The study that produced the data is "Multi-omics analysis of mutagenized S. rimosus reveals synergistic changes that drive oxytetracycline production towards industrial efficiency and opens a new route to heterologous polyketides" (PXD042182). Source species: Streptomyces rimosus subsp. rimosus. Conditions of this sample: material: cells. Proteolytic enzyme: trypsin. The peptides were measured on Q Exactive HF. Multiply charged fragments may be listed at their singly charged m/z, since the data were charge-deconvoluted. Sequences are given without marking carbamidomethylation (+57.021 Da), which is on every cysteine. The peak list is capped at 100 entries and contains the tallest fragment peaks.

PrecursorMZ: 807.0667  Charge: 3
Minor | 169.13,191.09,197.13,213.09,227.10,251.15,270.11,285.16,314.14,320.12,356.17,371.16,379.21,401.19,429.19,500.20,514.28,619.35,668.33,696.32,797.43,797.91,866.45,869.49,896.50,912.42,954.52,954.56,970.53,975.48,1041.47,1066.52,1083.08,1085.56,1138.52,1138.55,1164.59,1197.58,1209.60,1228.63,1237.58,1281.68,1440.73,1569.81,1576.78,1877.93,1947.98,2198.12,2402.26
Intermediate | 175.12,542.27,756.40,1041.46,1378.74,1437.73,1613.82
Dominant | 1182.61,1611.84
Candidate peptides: {"YAGHLPSGEEPVPDTLHTLTER": "99%"}
Calculated mass: 2418.1816 Da
Precursor error: -1.4 ppm
Backbone bonds with an ion: 12 of 21
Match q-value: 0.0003
Precursor neutral mass: 2418.178 Da
Stretches of unproven order: Y1-H4, P6-E9, T18-E21
Ions assigned:
y1+ 175.12
y5+ 619.35
y6+ 756.40
y7+ 869.49
y8+ 970.53
y9+ 1085.56
y10+ 1182.61
y11+ 1281.68
y12+ 1378.74
y17+ 1877.93
b4+ 429.19
b5+ 542.27
b9+ 912.42
b10+ 1041.47
b11+ 1138.52
b12+ 1237.58
y10-H2O+ 1164.59
a4+ 401.19
a5+ 514.28
internal-PDT 314.14
internal-PSGE 371.16
internal-AGHL 379.21
internal-PSGEE 500.20